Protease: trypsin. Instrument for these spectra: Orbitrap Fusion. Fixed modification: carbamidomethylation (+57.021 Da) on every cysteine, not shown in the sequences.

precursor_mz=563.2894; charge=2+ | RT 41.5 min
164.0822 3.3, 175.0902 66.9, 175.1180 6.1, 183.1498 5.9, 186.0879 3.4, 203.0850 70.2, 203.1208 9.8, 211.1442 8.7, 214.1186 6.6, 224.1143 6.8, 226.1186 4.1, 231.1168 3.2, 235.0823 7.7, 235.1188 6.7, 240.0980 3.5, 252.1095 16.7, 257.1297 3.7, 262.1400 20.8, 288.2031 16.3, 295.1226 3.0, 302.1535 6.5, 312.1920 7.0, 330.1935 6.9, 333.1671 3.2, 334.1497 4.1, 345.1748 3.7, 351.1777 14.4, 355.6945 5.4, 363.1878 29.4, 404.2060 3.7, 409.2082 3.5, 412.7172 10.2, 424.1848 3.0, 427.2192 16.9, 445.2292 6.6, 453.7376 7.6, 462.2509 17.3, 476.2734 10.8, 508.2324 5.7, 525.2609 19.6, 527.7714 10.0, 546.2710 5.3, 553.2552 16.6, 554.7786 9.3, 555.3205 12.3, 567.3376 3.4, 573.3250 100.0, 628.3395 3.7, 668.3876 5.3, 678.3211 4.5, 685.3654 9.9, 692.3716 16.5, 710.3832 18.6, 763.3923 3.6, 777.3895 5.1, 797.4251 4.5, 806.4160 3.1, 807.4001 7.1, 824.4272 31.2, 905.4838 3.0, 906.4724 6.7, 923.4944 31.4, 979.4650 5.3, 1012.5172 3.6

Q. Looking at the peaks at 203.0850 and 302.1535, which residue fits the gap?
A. That is a gap of 99.0685, so it matches valine (V) (residue mass 99.0684).

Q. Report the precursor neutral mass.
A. In daltons, 1124.564, from (m/z − 1.00728) × 2.

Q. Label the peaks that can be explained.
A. 175.0902 -> a2; 183.1498 -> internal PL-CO; 203.0850 -> b2; 203.1208 -> internal MV-CO; 211.1442 -> internal PL; 214.1186 -> internal VN; 224.1143 -> internal NH-CO; 231.1168 -> internal MV; 235.1188 -> internal HP; 252.1095 -> internal NH; 262.1400 -> y2; 302.1535 -> b3; 312.1920 -> internal PLT; 345.1748 -> y3-H2O; 351.1777 -> internal VNH; 355.6945 -> y6++; 363.1878 -> y3; 404.2060 -> y7-NH3++; 412.7172 -> y7++; 427.2192 -> internal PLTD; 453.7376 -> y8-NH3++; 462.2509 -> y8++; 476.2734 -> y4; 525.2609 -> a5; 527.7714 -> y9++; 553.2552 -> b5; 554.7786 -> precursor-NH3++; 573.3250 -> y5; 692.3716 -> y6-H2O; 710.3832 -> y6; 763.3923 -> b7; 806.4160 -> y7-H2O; 807.4001 -> y7-NH3; 824.4272 -> y7; 905.4838 -> y8-H2O; 906.4724 -> y8-NH3; 923.4944 -> y8; 979.4650 -> b9

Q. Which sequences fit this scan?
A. AMVNHPLTDK, 99%

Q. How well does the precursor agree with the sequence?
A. Compared with the calculated m/z (563.2897), the error amounts to -0.5 ppm.

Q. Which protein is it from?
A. Probable transaldolase (tal, Q5LNS5, Ruegeria pomeroyi), residues 191 to 200.

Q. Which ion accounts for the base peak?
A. m/z: 573.3250 | Ion: y5 | Description: the last 5 residues (PLTDK), charge 1+